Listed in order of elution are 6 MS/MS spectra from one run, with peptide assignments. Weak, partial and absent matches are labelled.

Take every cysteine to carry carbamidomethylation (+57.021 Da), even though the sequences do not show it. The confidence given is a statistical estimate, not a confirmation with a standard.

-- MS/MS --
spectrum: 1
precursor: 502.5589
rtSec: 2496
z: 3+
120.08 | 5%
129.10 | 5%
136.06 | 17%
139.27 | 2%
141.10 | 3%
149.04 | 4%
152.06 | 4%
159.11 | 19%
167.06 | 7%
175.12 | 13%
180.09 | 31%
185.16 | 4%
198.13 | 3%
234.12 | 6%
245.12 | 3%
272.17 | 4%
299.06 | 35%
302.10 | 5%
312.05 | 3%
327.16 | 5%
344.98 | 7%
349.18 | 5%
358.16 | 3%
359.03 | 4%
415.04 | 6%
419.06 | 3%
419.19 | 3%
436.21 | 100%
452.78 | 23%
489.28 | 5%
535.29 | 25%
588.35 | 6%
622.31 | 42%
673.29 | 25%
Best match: APS(+79.97)TYGGGLSVSSSR
Assignment confidence: possible, 50%
Not ruled out: APST(+79.97)YGGGLSVSSSR - unlikely, 35%
Same sequence; the site is what is uncertain.
Labelled peaks (first sequence): 175.12 y(1) +R | 349.18 y(3) +SS | 436.21 y(4) +S | 535.29 y(5) +V | 622.31 y(6) +S | 245.12 y(2)-NH3 | 419.19 y(4)-NH3 | 673.29 b(8)-H3PO4 | 141.10 a(2)

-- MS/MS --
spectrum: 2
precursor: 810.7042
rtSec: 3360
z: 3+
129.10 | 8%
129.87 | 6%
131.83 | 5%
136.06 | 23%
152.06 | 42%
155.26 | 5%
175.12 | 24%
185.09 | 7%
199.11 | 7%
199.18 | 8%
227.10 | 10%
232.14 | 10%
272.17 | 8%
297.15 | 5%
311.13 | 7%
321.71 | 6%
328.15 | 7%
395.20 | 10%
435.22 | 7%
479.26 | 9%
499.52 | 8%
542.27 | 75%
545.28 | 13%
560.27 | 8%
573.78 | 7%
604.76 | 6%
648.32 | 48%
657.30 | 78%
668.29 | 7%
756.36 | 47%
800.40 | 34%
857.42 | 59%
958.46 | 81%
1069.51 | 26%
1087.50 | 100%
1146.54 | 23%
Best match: LAGPAS(+79.97)PPAGGSSGGVETTVDFYGR
Assignment confidence: possible, 60%
Not ruled out: LAGPASPPAGGS(+79.97)SGGVETTVDFYGR - unlikely, 15%; LAGPASPPAGGSS(+79.97)GGVETTVDFYGR - unlikely, 15%
Same sequence; the site is what is uncertain.
Labelled peaks (first sequence): 175.12 y(1) +R | 232.14 y(2) +G | 395.20 y(3) +Y | 542.27 y(4) +F | 657.30 y(5) +D | 756.36 y(6) +V | 857.42 y(7) +T | 958.46 y(8) +T | 1087.50 y(9) +E | 1069.51 y(9)-H2O | 479.26 b(6)-H3PO4 | 1146.54 b(15)-H3PO4 | 297.15 AGPA internal

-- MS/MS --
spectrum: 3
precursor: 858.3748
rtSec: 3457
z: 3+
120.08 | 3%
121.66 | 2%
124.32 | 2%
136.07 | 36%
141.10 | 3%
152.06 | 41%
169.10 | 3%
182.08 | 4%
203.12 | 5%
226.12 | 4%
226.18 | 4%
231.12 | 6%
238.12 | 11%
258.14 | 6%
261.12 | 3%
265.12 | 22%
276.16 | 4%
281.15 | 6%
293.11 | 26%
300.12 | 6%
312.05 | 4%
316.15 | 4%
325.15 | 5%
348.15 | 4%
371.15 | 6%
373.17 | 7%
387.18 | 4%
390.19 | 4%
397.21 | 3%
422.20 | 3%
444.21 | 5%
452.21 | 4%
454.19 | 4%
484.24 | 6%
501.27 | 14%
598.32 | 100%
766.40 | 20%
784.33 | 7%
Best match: YETPSDAIEVIS(+79.97)PASS(+79.97)PAPPQEK
Assignment confidence: unlikely, 20%
Not ruled out: YET(+79.97)PSDAIEVISPASS(+79.97)PAPPQEK - unlikely, 20%
Same sequence; the site is what is uncertain.
Labelled peaks (first sequence): 276.16 y(2) +EK | 501.27 y(4) +PQ | 598.32 y(5) +P | 766.40 y(7) +PA | 293.11 b(2) +YE | 258.14 y(2)-H2O | 387.18 y(3)-NH3 | 484.24 y(4)-NH3 | 265.12 a(2) | 141.10 PA-CO internal | 169.10 PA internal | 226.12 PQ internal | 300.12 PSD internal | 371.15 PSDA internal | 452.21 PPQE internal

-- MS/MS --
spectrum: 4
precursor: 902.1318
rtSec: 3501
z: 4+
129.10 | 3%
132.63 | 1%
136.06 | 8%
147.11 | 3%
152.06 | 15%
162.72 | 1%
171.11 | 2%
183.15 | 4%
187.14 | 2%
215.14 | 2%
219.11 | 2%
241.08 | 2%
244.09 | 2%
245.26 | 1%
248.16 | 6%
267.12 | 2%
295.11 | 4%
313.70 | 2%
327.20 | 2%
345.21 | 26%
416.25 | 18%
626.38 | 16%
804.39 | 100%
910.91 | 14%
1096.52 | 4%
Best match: YMAENPTAGVVQEEEEDNLEYDS(+79.97)DGNPIAPTK
Assignment confidence: possible, 50%
Not ruled out: none in contention
Labelled peaks: 147.11 y(1) +K | 248.16 y(2) +T | 345.21 y(3) +P | 416.25 y(4) +A | 626.38 y(6) +PI | 313.70 y(6)++ | 295.11 b(2) +YM | 129.10 y(1)-H2O | 327.20 y(3)-H2O | 1096.52 y(11)-H3PO4 | 267.12 a(2)

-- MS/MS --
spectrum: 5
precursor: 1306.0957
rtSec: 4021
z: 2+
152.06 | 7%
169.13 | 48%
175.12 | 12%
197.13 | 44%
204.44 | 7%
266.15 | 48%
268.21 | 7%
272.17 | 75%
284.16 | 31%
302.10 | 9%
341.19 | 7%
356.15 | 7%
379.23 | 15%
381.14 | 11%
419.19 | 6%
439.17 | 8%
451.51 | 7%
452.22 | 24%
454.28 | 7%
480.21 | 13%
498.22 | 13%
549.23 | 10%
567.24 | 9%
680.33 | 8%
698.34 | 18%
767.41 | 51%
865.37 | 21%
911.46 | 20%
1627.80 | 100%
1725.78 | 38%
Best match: EGDPVSLSTPLETEFGSPSELS(+79.97)PR
Assignment confidence: probable, 90%
Not ruled out: none in contention
Labelled peaks: 175.12 y(1) +R | 272.17 y(2) +P | 439.17 y(3) +S(+79.97) | 865.37 y(7) | 1725.78 y(15) | 302.10 b(3) +EGD | 498.22 b(5) +PV | 698.34 b(7) +SL | 341.19 y(3)-H3PO4 | 454.28 y(4)-H3PO4 | 767.41 y(7)-H3PO4 | 911.46 y(9)-H3PO4 | 1627.80 y(15)-H3PO4 | 381.14 b(4)-H2O | 480.21 b(5)-H2O | 567.24 b(6)-H2O | 680.33 b(7)-H2O | 169.13 PV-CO internal | 197.13 PV internal | 266.15 PVS-H2O internal | 284.16 PVS internal

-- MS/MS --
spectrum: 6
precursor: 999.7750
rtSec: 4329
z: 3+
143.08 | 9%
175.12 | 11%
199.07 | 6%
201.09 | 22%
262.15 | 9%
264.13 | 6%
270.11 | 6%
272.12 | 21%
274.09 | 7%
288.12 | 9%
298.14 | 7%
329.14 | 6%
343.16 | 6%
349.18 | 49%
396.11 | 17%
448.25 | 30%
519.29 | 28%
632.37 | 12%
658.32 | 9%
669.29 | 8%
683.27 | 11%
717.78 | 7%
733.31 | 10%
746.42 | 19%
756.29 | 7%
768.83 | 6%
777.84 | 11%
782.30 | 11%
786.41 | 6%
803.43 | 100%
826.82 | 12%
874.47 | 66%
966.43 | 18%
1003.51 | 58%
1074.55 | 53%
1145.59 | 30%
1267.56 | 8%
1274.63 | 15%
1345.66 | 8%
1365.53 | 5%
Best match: LDS(+79.97)PPPS(+79.97)PITEASEAAEAAEAGNLAVSSR
Assignment confidence: confident, 98%
Not ruled out: none in contention
Labelled peaks: 175.12 y(1) +R | 262.15 y(2) +S | 349.18 y(3) +S | 448.25 y(4) +V | 519.29 y(5) +A | 632.37 y(6) +L | 746.42 y(7) +N | 803.43 y(8) +G | 874.47 y(9) +A | 1003.51 y(10) +E | 1074.55 y(11) +A | 1145.59 y(12) +A | 1274.63 y(13) +E | 1345.66 y(14) +A | 396.11 b(3) +LDS(+79.97) | 1365.53 b(12) | 786.41 y(8)-NH3 | 298.14 b(3)-H3PO4 | 756.29 b(7)-H3PO4 | 966.43 b(9)-H3PO4 | 1267.56 b(12)-H3PO4 | 143.08 AA internal | 201.09 EA internal | 270.11 EAS-H2O internal | 272.12 EAA internal | 288.12 EAS internal | 329.14 AEAG internal | 343.16 AAEA internal | 669.29 PPPS(+79.97)PI internal

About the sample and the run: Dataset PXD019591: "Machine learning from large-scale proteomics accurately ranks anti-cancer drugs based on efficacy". Sample organism: Homo sapiens. Conditions of this sample: material: cancer cell line. Enzyme: trypsin. The experiment used Q Exactive Plus as its mass spectrometer.